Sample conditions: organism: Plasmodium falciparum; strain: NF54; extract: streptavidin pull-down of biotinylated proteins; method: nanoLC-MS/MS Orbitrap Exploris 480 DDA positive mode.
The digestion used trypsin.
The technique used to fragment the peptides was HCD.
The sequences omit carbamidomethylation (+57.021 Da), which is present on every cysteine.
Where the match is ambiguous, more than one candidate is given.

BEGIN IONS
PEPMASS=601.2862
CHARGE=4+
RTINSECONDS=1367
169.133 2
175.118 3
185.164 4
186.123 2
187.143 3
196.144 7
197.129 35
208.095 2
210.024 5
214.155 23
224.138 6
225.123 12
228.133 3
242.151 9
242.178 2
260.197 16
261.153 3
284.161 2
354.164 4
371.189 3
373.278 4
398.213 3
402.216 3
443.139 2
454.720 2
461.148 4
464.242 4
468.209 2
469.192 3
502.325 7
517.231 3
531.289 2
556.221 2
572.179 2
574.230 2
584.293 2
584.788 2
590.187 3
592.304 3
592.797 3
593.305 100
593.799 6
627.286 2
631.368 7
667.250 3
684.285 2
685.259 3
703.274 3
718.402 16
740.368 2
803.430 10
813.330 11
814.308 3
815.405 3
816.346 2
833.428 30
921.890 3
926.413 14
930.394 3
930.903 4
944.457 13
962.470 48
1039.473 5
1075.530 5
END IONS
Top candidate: LQSTINEYSHNFNNLNDHNK
Confidence: strong
Close rivals: n/a
Formula: C102H152N32O36
Calculated mass: 2401.1047 Da
Mass error: +4.6 ppm
Backbone bonds with an ion: 6 of 19
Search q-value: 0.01
Order taken from the database: L1-Q2, S3-I5, N6-N14, N16-D17, N19-K20
What each peak is:
a2: 214.155
b2-H2O: 224.138
b2-NH3: 225.123
b2: 242.151
y2: 261.153
y3: 398.213
y5: 627.286
y6: 740.368
y15-NH3++: 921.890
y15++: 930.394
y15++ 13C: 930.903